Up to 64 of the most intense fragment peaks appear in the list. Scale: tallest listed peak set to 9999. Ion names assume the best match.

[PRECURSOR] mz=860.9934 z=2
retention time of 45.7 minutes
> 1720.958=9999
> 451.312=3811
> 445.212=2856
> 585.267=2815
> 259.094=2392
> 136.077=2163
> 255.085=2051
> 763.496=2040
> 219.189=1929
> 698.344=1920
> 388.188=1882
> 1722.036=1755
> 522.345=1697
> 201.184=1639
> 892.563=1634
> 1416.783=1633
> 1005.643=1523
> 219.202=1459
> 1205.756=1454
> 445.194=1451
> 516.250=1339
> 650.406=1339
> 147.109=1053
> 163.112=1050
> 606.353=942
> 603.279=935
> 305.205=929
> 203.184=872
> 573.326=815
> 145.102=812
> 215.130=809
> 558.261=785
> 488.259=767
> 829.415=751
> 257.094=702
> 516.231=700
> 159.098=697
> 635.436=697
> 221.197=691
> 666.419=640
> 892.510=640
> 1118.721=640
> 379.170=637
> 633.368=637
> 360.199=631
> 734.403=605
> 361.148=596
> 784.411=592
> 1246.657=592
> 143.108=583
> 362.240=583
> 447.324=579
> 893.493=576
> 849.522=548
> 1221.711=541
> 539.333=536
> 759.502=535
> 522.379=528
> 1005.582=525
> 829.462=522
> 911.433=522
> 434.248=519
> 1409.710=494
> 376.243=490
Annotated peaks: 606.35 [b3], 1246.66 [y10], 362.24 [b1], 447.32 [a2], 849.52 [y7]
Rank 1: (+304.21)-GLMHEVFTTILR
Reliability: moderate
Precursor neutral mass: 1719.972 Da

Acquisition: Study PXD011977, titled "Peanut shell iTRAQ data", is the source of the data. The analysed material came from Arachis hypogaea. Recorded for this sample: run type: fraction series; material: shell; extract: high-pH reversed-phase peptide fraction; itraq channels: mixed treatment conditions. Cleaved with trypsin. Measured on TripleTOF 5600.